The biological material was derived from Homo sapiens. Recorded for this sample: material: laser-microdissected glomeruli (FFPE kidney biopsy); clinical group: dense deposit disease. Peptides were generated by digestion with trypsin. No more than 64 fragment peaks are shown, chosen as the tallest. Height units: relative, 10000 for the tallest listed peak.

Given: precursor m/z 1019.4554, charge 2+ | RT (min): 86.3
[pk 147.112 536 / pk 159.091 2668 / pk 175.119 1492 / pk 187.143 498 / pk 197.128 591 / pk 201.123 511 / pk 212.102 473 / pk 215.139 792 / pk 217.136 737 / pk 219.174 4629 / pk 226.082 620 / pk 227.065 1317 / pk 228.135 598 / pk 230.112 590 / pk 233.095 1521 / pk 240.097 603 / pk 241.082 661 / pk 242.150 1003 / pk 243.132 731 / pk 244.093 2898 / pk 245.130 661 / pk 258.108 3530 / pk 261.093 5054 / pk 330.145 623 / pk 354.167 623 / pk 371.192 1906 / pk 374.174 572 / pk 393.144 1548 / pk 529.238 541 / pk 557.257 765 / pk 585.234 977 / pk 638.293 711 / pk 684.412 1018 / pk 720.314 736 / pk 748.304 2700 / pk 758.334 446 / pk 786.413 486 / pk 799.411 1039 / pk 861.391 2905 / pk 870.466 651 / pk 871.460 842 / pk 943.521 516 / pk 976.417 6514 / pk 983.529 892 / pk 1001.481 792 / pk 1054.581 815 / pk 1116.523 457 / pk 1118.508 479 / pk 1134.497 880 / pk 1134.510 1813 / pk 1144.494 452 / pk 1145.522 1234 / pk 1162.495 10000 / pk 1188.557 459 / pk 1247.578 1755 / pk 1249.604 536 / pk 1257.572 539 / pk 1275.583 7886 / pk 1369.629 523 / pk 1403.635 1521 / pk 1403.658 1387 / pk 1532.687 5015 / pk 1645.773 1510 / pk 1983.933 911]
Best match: TSVC[Carbamidomethyl]HYLDWIQEIMEN [almost certain, 99%]
Chemical formula: C89H132N22O29S2
Mass error: -0.5 ppm
Bonds covered: 9 of 15
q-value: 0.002
Protein: Kallikrein-9 (KLK9, Q9UKQ9)
Position in protein: 235-250
Organism: Homo sapiens
Peak labels:
imm W 159.091
int(EI-28) 215.139
int(IM-28) 217.136
int(QE-28) 230.112
int(QE-18) 240.097
int(IQ) 242.150
int(EI) 243.132
y2-18 244.093
int(IM) 245.130
int(QE) 258.108
int(IQE) 371.192
int(EIM) 374.174
y3 393.144
int(HYLD) 529.238
b5 585.234
b10(2+) 638.293
a6 720.314
b6 748.304
b12-17(2+) 758.334
b7 861.391
b8 976.417
a9 1134.497
b9-18 1144.494
b9 1162.495
a10 1247.578
b10-18 1257.572
b10 1275.583
b11 1403.635
b12 1532.687
b13 1645.773